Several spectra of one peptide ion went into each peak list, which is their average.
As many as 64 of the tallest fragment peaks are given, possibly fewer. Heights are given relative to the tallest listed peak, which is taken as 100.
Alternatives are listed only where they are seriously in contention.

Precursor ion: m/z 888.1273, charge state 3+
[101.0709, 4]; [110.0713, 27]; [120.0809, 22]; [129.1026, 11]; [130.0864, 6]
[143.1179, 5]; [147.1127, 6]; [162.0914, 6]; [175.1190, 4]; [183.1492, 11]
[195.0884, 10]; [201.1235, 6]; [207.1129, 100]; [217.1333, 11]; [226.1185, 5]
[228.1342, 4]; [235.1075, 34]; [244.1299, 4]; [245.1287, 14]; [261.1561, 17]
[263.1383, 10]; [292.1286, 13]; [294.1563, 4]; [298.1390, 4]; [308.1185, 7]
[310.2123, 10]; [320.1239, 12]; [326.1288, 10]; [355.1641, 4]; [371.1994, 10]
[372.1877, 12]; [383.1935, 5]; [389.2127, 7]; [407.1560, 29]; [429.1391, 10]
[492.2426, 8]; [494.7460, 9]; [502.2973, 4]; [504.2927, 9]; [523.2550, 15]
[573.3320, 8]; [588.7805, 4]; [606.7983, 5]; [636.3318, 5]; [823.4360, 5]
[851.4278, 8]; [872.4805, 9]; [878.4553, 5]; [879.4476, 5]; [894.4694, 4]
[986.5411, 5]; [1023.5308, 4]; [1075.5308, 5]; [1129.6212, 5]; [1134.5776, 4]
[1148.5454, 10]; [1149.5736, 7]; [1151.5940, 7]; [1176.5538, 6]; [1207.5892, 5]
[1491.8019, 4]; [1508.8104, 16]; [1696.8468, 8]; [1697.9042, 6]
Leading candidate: SFGDIPLVHGMPFISGIGIEALQNK and a sodium ion in place of a proton (+21.982 Da), position not fixed by the fragments [0.99]
Protein: PTS system galactitol-specific EIIB component (gatB, P37188)
Peak labels: [(207.1129, "a2"), (235.1075, "b2"), (110.0713, "imm(H)"), (120.0809, "imm(F)"), (261.1561, "y2"), (523.2550, "b10(2+)"), (245.1287, "internal PF"), (292.1286, "b3"), (372.1877, "y3-NH3"), (129.1026, "y1-H2O"), (217.1333, "internal PF-CO"), (1148.5454, "a11"), (195.0884, "internal HG"), (326.1288, "internal HGM"), (429.1391, "b4"), (371.1994, "y3-H2O"), (310.2123, "internal PLV"), (872.4805, "y8"), (504.2927, "internal PLVHG"), (494.7460, "b9(2+)"), (573.3320, "y5"), (851.4278, "b8"), (308.1185, "internal GD[+21.9819]I"), (389.2127, "y3"), (147.1127, "y1"), (201.1235, "internal IS"), (130.0864, "y1-NH3"), (1176.5538, "b11"), (823.4360, "a8"), (1129.6212, "y11"), (588.7805, "b11(2+)"), (228.1342, "internal GIG"), (294.1563, "internal VHG"), (244.1299, "y2-NH3"), (502.2973, "y4"), (101.0709, "imm(Q)")]

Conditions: Sample organism: Escherichia coli. Fragment ions were generated by HCD.